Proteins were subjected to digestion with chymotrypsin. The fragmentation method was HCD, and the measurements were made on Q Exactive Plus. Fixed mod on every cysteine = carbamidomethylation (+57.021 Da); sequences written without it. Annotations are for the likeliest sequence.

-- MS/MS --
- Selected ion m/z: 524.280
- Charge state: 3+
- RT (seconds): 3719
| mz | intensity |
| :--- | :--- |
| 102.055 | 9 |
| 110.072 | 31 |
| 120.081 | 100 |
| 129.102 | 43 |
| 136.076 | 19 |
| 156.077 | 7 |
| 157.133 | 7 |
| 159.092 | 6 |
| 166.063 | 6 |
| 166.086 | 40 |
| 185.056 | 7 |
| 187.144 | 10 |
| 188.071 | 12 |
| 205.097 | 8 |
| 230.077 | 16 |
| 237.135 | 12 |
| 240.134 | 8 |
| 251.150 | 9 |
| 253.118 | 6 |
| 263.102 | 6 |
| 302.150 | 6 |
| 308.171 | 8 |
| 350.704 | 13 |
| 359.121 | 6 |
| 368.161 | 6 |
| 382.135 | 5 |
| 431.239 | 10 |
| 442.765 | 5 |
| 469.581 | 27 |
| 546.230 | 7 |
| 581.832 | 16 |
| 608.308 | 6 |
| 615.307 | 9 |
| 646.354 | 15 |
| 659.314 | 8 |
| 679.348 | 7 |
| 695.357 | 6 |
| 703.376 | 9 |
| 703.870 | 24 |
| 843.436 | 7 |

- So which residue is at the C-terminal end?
  Phenylalanine, symbol F.

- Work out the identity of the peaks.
  166.086  y1
546.230  y4
659.314  y5
843.436  y7
230.077  b2
359.121  b3
615.307  b5
581.832  b10++
646.354  b11++
703.376  b12++
263.102  y2-NH3
251.150  int LH
102.055  imm(E)
110.072  imm(H)
120.081  imm(F)

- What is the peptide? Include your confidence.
  - DNEKKIAILHENF (0.99)

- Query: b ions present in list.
  b2, b3, b5, b10, b11 and b12.

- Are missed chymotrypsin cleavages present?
  Missed cleavages: 1; C-terminal to L9.

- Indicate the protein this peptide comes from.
  Cytoplasmic dynein 1 light intermediate chain 2 (DYNC1LI2, O43237), residues 315 to 327.